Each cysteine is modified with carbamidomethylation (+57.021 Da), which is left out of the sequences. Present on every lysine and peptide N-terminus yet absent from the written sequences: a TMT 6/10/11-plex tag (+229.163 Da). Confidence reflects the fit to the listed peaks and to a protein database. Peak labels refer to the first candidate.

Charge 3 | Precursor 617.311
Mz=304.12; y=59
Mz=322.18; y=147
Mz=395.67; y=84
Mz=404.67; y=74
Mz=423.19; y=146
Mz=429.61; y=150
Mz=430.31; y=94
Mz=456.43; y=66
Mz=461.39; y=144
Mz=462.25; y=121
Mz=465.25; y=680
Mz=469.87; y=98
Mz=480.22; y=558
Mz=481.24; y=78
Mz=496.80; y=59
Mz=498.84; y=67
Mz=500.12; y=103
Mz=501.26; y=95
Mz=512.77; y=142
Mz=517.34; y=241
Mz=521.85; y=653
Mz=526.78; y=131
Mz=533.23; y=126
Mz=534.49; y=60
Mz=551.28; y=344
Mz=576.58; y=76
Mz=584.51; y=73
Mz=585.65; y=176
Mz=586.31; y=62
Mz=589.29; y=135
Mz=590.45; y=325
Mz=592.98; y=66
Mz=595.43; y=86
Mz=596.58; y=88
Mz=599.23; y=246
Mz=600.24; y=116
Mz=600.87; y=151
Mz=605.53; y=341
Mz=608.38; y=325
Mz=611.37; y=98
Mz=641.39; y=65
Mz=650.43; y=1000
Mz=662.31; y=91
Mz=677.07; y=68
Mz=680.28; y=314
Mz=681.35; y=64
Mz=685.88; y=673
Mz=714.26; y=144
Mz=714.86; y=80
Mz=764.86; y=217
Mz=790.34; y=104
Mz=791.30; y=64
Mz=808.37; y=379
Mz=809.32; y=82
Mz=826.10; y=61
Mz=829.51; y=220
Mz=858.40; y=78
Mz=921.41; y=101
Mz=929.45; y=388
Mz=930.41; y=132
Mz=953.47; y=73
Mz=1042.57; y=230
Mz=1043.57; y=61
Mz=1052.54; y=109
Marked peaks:
322.18: y2+
423.19: y3+
480.22: y4+
551.28: y5+
680.28: y6+
808.37: y7+
404.67: y7++
921.41: y8+
461.39: y8++
496.80: y9++
430.31: b2+
858.40: b6+
929.45: b7+
465.25: b7++
1042.57: b8+
521.85: b8++
585.65: b9++
650.43: b10++
685.88: b11++
714.26: b12++
764.86: b13++
304.12: y2-H2O+
533.23: y5-H2O+
662.31: y6-H2O+
790.34: y7-H2O+
395.67: y7-H2O++
512.77: b8-H2O++
641.39: b10-H2O++
829.51: b14-H2O++
611.37: prec-H2O+++
481.24: y4+ iso1
681.35: y6+ iso1
791.30: y7-H2O+ iso1
809.32: y7+ iso1
930.41: b7+ iso1
1043.57: b8+ iso1
Top candidate: EAANQDALQEAGTFR
Confidence: 0.99
PTMs: only the fixed ones
Formula: C75[13C]4H125N22[15N]O28
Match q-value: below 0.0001

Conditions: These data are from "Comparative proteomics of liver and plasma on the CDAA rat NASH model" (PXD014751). Species of origin: Rattus norvegicus. Sample details: strain: Han Wistar (RjHan:WI); time: 12 weeks on diet; diet: CDAA and CSAA animals mixed in one TMT plex. The digestion used trypsin. Run on Orbitrap Fusion Lumos, fragmented with CID. Low-resolution MS/MS; allow 0.5 m/z on fragment masses.